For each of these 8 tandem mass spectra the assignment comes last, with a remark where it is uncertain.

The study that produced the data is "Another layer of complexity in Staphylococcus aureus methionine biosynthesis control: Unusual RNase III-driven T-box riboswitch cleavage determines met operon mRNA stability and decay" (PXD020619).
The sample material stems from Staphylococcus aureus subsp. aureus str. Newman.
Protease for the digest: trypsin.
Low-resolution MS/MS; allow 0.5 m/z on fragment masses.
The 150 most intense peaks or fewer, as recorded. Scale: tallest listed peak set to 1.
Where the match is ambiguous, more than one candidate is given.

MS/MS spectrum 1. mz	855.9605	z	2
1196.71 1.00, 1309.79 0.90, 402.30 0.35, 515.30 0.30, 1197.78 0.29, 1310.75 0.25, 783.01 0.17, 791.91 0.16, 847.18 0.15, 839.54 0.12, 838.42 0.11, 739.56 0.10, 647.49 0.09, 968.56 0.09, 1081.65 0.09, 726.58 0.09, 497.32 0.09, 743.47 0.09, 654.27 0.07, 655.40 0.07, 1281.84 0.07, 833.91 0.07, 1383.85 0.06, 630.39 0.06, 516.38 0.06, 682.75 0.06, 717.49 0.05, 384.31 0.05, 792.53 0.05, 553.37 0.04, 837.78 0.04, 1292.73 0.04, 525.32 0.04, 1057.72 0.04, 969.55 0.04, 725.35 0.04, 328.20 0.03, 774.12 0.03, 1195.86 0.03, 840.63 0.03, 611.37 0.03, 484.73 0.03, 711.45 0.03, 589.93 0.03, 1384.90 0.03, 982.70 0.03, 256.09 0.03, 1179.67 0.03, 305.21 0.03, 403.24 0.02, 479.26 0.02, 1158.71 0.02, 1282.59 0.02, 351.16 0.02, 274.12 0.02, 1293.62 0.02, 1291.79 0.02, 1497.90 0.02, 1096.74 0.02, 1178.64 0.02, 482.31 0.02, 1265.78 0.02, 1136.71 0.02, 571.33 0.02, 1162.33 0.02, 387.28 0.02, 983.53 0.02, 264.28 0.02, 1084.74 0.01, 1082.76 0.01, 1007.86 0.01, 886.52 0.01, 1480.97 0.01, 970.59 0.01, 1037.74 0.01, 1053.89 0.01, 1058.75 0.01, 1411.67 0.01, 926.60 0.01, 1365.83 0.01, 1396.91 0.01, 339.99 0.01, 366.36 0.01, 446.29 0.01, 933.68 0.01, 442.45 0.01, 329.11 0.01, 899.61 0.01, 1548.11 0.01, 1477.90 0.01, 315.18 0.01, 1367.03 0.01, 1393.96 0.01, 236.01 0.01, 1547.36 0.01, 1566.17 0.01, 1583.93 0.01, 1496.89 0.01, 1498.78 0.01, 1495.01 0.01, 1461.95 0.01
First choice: GRNPQTGKEIDIPASK
Match confidence: almost certain, 99%
Matched intensity: 77%; Bonds covered: 12 of 15; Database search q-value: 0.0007
Fragment assignments: y3 +ASK at 305.21; y4 +P at 402.30; y5 +I at 515.30; y6 +D at 630.39; y7 +I at 743.47; y10 +GKE at 1057.72; y11 +T at 1158.71; y13 +PQ at 1383.85; b3 +GRN at 328.20; b5 +PQ at 553.37; b6 +T at 654.27; b7 +G at 711.45; b8 +K at 839.54; b9 +E at 968.56; b10 +I at 1081.65; b11 +D at 1196.71; b12 +I at 1309.79; b14²⁺ +PA at 739.56; b15²⁺ +S at 783.01; y4-H2O at 384.31; y5-H2O at 497.32; y7-NH3 at 726.58; y9-H2O at 982.70; b11-NH3 at 1179.67; b12-NH3 at 1292.73; a5 at 525.32; a12 at 1281.84; parent-H2O²⁺ at 847.18; y4 M+1 at 403.24; y5 M+1 at 516.38; b8 M+1 at 840.63; b9 M+1 at 969.55; y9-H2O M+1 at 983.53; y10 M+1 at 1058.75; b10 M+1 at 1082.76; b11 M+1 at 1197.78; b12-NH3 M+1 at 1293.62; b12 M+1 at 1310.75; y13 M+1 at 1384.90

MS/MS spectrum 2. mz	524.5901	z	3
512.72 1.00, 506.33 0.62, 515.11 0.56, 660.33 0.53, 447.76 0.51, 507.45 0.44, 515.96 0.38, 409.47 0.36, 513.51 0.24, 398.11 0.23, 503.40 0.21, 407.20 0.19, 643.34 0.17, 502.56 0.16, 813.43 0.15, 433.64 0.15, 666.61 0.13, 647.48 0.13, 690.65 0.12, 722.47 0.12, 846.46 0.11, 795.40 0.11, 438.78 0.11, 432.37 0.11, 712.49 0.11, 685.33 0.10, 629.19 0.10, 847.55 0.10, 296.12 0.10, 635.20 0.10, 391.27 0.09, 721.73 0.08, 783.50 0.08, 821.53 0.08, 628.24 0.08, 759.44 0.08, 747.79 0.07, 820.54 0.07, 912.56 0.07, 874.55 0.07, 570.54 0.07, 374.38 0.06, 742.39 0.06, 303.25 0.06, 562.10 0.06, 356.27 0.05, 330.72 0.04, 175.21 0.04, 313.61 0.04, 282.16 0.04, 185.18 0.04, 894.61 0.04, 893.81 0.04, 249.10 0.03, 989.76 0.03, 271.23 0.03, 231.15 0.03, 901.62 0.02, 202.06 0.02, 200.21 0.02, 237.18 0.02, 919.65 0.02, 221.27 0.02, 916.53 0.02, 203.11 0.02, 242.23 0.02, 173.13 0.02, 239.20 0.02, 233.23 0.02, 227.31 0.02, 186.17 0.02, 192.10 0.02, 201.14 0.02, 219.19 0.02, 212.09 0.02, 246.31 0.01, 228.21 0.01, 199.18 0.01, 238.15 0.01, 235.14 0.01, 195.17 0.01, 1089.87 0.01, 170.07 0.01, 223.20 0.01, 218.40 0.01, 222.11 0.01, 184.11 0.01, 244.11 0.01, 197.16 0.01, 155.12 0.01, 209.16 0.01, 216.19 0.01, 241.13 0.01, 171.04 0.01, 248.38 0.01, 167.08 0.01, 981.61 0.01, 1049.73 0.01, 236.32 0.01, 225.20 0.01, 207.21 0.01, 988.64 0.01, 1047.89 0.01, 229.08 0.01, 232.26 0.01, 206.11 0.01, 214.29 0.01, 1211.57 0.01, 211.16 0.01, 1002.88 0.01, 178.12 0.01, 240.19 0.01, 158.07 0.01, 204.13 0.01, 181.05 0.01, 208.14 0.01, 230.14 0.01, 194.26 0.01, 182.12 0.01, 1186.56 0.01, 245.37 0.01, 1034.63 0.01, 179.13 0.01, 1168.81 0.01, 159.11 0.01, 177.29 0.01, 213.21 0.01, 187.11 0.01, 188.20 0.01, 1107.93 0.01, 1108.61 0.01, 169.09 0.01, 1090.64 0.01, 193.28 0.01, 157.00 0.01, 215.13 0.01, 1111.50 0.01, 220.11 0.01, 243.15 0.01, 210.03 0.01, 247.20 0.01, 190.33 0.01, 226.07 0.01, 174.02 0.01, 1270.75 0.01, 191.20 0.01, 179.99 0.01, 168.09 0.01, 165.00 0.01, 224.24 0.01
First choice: RYTGSFTVNNEQR
Match confidence: almost certain, 98%
Matched intensity: 25%; Bonds covered: 6 of 12; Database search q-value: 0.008
Fragment assignments: y1 +R at 175.21; y3 +EQ at 432.37; y5 +NN at 660.33; y5²⁺ at 330.72; y6 +V at 759.44; b6 at 712.49; b7 +T at 813.43; b7²⁺ at 407.20; b8 +V at 912.56; b11²⁺ +NNE at 635.20; y5-NH3 at 643.34; y6-NH3 at 742.39; b7-H2O at 795.40; b8-H2O at 894.61; b8-H2O²⁺ at 447.76; b12-H2O²⁺ at 690.65

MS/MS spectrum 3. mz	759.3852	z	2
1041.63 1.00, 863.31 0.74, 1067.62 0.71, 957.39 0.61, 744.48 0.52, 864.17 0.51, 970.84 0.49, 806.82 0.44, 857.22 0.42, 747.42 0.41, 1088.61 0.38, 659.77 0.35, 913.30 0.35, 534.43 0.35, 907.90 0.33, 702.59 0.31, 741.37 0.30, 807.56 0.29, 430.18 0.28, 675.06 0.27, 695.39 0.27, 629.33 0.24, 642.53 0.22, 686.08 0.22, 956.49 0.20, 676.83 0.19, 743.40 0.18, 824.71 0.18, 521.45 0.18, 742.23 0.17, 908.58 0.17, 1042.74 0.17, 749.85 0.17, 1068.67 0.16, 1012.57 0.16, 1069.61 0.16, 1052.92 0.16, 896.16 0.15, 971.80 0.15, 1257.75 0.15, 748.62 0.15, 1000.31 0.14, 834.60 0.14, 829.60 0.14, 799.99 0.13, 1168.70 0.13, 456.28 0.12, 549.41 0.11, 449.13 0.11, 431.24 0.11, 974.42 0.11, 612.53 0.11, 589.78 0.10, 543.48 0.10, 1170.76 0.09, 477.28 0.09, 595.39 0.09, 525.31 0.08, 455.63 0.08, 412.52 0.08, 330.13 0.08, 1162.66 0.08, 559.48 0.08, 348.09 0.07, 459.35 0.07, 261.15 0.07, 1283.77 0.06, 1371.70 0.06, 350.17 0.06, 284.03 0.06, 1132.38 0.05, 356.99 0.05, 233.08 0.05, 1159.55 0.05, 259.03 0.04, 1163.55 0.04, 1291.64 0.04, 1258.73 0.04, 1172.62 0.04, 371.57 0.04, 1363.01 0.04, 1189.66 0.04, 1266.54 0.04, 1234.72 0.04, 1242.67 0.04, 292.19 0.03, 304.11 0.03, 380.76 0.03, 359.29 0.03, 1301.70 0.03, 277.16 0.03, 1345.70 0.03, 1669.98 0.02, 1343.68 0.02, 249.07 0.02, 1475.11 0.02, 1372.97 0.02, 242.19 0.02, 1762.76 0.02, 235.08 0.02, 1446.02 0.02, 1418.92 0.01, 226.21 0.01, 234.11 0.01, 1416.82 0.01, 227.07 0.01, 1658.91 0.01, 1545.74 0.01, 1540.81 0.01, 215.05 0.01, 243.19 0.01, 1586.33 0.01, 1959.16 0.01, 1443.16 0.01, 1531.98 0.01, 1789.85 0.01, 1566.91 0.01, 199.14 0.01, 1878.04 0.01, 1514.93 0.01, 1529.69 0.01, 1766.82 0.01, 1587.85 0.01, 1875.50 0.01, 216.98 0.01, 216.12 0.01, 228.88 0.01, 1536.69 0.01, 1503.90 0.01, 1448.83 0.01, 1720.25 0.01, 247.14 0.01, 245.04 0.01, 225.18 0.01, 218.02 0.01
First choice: MENQQILALESNK
Match confidence: highly likely, 90%
Matched intensity: 18%; Bonds covered: 6 of 12; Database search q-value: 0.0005
Fragment assignments: y3 +SNK at 348.09; y4 +E at 477.28; y11²⁺ at 629.33; b6 at 744.48; b7 +L at 857.22; b9 +AL at 1041.63; b10 +E at 1170.76; b12 +SN at 1371.70; y3-H2O at 330.13; y4-H2O at 459.35; b3-H2O at 356.99; a2 at 233.08; a12 at 1343.68; y11 or b11 at 1257.75; b9 M+1 at 1042.74

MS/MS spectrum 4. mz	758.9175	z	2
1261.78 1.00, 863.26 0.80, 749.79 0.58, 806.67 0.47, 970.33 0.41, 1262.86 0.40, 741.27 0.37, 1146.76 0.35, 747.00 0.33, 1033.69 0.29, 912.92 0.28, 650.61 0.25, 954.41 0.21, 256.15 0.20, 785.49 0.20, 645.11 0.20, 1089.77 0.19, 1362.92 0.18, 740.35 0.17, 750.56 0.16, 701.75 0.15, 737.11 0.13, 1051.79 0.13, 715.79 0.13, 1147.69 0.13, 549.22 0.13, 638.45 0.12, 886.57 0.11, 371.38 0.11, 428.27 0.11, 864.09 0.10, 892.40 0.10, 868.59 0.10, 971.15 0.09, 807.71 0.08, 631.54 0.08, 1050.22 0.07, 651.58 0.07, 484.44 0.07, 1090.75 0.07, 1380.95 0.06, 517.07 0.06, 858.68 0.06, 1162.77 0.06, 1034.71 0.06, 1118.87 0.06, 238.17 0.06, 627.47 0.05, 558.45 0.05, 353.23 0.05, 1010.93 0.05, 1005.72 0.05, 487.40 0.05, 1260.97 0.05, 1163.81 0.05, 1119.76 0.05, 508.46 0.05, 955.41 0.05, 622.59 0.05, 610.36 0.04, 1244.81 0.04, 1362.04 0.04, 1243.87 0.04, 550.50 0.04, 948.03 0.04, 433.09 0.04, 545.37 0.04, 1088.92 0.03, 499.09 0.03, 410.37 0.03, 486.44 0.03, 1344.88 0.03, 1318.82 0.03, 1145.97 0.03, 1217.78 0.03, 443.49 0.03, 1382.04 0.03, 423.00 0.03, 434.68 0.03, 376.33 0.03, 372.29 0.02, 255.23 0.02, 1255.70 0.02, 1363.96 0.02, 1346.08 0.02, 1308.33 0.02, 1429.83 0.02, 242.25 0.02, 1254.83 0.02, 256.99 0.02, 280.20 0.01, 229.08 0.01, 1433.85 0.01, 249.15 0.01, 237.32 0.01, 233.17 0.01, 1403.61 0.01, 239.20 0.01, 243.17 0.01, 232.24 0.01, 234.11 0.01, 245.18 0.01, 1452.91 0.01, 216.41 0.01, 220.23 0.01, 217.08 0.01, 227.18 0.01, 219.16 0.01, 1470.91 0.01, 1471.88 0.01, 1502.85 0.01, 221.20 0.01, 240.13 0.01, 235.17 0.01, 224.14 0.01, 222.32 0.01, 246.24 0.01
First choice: no confident match

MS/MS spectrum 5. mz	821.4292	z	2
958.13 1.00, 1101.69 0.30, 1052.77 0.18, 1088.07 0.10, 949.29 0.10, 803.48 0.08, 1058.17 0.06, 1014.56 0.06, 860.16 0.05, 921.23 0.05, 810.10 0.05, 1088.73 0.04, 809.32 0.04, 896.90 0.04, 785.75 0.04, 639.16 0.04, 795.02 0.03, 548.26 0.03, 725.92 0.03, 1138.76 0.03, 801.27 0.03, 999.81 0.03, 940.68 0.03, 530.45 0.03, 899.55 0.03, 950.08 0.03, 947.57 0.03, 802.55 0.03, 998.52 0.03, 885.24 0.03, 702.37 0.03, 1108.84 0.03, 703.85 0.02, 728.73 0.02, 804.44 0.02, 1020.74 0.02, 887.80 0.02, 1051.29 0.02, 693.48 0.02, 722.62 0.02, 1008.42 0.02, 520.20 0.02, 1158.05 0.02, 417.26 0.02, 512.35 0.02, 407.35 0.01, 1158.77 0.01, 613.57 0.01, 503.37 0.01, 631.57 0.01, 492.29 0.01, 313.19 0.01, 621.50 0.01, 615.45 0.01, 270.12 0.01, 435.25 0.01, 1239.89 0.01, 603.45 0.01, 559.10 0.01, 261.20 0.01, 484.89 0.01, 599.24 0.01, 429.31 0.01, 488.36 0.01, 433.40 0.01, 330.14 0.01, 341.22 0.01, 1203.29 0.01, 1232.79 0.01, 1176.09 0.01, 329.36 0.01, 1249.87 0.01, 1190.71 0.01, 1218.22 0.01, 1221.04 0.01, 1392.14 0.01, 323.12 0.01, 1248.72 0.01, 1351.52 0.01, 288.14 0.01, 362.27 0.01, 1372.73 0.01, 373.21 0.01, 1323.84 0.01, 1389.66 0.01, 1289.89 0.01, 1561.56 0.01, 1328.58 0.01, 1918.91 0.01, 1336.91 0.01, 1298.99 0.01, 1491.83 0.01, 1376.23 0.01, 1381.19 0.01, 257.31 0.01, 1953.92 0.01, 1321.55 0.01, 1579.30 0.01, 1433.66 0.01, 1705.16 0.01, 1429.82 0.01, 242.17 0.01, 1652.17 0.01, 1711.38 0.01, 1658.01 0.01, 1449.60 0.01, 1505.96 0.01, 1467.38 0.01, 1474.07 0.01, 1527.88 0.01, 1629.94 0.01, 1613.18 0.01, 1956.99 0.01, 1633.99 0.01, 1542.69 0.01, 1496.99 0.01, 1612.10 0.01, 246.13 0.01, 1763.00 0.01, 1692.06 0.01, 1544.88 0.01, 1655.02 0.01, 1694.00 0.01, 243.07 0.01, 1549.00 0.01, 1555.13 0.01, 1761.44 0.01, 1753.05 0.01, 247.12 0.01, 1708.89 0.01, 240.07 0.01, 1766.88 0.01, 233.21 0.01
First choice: no peptide assigned

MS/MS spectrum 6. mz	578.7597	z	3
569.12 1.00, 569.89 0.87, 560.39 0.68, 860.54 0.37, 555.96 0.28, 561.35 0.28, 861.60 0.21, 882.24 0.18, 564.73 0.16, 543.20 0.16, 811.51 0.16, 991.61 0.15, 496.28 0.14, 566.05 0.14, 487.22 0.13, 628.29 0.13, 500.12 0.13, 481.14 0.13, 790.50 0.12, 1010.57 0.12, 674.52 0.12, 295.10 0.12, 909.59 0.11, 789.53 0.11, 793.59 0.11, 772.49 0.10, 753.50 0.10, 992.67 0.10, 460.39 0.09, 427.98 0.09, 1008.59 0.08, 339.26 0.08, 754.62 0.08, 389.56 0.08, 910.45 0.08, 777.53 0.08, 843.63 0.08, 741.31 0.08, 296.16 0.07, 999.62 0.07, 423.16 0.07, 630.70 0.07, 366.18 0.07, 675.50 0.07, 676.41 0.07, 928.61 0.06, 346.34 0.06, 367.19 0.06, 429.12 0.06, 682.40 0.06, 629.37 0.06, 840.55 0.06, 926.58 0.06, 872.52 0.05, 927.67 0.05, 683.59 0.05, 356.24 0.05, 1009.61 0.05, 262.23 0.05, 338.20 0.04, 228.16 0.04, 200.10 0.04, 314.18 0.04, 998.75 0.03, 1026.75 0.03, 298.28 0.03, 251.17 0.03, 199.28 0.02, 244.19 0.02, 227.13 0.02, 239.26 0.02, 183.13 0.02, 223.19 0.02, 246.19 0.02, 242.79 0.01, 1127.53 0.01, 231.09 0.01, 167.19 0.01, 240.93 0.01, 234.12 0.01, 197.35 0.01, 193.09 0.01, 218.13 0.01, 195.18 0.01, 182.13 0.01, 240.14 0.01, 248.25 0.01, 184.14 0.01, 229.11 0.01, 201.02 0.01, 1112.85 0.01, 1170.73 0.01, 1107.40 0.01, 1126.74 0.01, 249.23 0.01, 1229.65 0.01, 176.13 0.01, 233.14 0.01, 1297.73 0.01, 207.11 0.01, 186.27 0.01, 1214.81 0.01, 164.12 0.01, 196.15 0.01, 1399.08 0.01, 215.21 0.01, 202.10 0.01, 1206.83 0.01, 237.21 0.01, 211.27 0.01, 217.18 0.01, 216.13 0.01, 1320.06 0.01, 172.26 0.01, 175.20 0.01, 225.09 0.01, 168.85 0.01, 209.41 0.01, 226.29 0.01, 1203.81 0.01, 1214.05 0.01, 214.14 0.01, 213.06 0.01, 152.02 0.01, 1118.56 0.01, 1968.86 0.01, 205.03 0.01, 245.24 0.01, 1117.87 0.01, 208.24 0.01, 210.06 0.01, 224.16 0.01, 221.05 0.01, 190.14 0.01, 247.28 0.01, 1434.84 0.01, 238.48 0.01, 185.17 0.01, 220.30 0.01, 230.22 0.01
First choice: unassigned

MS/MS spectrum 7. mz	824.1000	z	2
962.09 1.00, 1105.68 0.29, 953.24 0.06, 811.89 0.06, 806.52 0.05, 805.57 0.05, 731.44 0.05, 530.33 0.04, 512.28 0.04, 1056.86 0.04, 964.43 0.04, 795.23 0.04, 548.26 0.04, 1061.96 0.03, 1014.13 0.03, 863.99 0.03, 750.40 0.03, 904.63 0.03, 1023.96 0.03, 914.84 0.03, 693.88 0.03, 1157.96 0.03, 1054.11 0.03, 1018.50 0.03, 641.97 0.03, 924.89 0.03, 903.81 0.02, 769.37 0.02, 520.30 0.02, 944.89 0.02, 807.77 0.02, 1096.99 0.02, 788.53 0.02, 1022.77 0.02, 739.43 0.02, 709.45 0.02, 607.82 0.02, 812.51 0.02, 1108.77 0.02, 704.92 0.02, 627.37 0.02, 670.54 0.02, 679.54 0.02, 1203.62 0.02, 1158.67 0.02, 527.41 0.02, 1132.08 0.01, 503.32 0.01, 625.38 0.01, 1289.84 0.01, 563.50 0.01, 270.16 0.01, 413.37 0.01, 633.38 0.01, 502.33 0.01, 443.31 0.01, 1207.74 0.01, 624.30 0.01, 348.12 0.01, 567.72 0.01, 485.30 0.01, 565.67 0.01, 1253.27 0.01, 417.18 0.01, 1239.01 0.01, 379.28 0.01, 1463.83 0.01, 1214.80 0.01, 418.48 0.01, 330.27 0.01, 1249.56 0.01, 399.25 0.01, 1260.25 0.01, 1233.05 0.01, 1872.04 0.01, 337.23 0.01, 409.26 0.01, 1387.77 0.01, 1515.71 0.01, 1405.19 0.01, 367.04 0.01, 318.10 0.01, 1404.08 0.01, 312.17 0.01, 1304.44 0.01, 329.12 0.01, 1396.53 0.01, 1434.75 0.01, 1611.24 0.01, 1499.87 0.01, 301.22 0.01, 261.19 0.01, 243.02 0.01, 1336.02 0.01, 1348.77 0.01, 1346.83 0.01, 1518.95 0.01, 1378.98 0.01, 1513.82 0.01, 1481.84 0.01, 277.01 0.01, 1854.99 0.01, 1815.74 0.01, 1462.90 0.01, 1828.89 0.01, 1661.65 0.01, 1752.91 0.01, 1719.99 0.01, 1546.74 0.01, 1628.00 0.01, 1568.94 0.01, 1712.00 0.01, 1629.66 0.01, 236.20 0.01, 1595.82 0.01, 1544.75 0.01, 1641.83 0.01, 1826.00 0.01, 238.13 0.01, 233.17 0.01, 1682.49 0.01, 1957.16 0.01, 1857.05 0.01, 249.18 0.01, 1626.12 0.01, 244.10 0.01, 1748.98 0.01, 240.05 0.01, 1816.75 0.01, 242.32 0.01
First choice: unidentified

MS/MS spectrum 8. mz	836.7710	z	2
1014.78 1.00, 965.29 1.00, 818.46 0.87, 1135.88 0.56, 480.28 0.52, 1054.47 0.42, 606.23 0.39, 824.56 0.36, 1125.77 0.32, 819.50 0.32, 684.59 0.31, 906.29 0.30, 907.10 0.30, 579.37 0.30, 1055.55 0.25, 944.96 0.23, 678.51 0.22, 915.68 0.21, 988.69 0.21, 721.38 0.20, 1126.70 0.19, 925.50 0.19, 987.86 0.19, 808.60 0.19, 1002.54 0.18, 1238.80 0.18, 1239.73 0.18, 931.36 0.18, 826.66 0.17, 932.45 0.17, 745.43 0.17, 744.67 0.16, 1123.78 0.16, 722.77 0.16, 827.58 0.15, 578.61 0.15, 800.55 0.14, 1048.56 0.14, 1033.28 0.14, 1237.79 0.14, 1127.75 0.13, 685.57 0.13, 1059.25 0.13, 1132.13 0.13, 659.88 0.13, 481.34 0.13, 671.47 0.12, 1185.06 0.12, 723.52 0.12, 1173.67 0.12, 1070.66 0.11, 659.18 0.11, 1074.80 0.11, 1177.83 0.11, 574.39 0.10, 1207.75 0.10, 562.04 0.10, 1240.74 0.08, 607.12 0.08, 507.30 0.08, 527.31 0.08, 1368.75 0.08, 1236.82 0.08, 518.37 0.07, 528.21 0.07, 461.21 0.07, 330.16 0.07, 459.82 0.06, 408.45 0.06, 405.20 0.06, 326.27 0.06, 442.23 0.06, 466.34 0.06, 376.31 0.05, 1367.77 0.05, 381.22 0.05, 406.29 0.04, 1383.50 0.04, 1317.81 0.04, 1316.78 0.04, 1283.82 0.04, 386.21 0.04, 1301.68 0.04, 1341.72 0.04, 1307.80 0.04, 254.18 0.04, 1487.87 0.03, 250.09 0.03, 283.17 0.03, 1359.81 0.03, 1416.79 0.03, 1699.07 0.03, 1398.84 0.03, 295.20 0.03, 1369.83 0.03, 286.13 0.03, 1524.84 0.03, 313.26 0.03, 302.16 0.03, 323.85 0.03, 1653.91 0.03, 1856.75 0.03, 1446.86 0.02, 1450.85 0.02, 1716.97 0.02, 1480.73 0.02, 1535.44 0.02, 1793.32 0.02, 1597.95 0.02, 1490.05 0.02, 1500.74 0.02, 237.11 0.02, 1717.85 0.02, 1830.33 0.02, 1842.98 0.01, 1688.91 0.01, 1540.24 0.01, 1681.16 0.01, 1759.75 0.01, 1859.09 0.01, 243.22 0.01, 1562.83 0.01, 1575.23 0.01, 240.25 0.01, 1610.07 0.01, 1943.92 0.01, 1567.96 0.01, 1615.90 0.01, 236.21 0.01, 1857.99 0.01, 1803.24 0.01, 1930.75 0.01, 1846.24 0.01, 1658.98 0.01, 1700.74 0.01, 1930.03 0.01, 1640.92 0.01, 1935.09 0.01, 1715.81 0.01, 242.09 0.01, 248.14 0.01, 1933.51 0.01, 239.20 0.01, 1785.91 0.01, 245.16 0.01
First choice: no confident match